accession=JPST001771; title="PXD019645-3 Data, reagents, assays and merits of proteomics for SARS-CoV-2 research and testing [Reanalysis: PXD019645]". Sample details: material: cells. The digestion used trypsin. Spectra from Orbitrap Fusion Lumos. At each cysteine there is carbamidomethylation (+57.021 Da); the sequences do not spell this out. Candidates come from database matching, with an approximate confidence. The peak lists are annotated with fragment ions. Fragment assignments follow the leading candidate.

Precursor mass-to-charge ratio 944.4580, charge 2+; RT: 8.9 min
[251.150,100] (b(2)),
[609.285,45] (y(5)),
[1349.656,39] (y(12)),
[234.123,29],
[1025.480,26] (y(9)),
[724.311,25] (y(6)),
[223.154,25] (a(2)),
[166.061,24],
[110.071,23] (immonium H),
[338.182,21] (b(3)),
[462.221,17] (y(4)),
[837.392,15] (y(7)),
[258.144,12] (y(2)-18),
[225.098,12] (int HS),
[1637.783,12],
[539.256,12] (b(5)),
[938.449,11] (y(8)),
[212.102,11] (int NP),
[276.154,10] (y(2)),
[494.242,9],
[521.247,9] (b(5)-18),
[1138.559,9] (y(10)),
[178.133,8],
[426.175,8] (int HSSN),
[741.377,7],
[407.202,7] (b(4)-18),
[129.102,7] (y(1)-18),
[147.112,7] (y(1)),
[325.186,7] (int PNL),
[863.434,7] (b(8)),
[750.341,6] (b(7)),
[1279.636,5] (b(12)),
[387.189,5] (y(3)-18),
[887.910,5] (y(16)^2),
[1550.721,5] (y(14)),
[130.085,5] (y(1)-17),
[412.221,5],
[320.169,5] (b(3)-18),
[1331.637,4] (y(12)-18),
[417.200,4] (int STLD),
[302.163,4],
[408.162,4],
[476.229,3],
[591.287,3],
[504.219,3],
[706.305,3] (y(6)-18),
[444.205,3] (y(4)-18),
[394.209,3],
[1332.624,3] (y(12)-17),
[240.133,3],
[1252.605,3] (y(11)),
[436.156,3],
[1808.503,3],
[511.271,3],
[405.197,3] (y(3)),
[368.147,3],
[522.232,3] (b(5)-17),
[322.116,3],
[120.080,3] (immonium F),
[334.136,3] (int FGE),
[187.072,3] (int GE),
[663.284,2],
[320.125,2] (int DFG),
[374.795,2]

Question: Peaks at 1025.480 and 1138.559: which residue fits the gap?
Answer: The gap comes to 113.079. The residue that fits is leucine or isoleucine (L/I), residue mass 113.084.

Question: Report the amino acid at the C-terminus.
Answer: It is lysine (K).

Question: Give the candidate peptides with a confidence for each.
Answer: LHSSNPNLSTLDFGEEK (99%)

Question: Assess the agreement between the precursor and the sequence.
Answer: The mass error is +0.2 ppm, as the calculated m/z is 944.4578.

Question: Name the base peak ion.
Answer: m/z 251.150 corresponds to b(2), i.e. the first 2 residues (LH), charge 1+.

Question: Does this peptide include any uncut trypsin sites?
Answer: None were missed.

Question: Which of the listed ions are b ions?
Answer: b2, b3, b5, b7, b8 and b12.